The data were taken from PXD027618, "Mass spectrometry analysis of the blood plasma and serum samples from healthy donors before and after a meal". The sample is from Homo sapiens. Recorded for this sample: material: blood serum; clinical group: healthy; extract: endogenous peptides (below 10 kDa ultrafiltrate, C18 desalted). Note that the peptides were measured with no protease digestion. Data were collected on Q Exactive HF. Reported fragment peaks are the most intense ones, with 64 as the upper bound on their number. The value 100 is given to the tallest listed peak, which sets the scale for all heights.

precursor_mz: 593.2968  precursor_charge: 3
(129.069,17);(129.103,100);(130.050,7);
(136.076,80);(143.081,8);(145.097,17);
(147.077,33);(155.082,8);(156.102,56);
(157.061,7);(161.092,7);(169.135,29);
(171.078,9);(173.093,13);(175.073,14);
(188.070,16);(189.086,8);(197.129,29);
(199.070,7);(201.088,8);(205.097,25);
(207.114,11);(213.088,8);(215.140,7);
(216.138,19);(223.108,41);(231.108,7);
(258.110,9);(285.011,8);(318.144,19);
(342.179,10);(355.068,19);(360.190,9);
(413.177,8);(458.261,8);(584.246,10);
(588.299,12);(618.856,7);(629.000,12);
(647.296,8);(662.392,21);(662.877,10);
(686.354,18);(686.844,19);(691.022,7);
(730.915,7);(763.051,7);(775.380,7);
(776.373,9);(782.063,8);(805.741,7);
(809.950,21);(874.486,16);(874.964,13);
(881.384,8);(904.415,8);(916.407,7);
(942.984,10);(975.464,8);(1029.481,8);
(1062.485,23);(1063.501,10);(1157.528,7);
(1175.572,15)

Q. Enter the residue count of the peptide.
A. The peptide is 16 residues long.

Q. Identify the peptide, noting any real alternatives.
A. {"ATYAPVISAEKAYHEQ": "near certain"}

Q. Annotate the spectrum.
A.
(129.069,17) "?";(129.103,100) "?";(130.050,7) "y1-NH3";
(136.076,80) "imm Y";(143.081,8) "?";(145.097,17) "a2";
(147.077,33) "y1";(155.082,8) "b2-H2O";(156.102,56) "?";
(157.061,7) "?";(161.092,7) "?";(169.135,29) "?";
(171.078,9) "?";(173.093,13) "b2";(175.073,14) "?";
(188.070,16) "?";(189.086,8) "?";(197.129,29) "?";
(199.070,7) "?";(201.088,8) "?";(205.097,25) "?";
(207.114,11) "?";(213.088,8) "?";(215.140,7) "?";
(216.138,19) "?";(223.108,41) "?";(231.108,7) "?";
(258.110,9) "y2-H2O";(285.011,8) "?";(318.144,19) "b3-H2O";
(342.179,10) "?";(355.068,19) "?";(360.190,9) "?";
(413.177,8) "y3";(458.261,8) "?";(584.246,10) "?";
(588.299,12) "y10++";(618.856,7) "?";(629.000,12) "?";
(647.296,8) "?";(662.392,21) "?";(662.877,10) "?";
(686.354,18) "y12++";(686.844,19) "?";(691.022,7) "?";
(730.915,7) "?";(763.051,7) "?";(775.380,7) "y6";
(776.373,9) "?";(782.063,8) "?";(805.741,7) "?";
(809.950,21) "?";(874.486,16) "?";(874.964,13) "?";
(881.384,8) "?";(904.415,8) "y7";(916.407,7) "?";
(942.984,10) "?";(975.464,8) "y8";(1029.481,8) "?";
(1062.485,23) "y9";(1063.501,10) "?";(1157.528,7) "?";
(1175.572,15) "y10"

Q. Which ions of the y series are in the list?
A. y1, y3, y6, y7, y8, y9, y10 and y12.

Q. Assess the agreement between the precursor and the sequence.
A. m/z calculated: 593.2967. Resulting error: +0.2 ppm.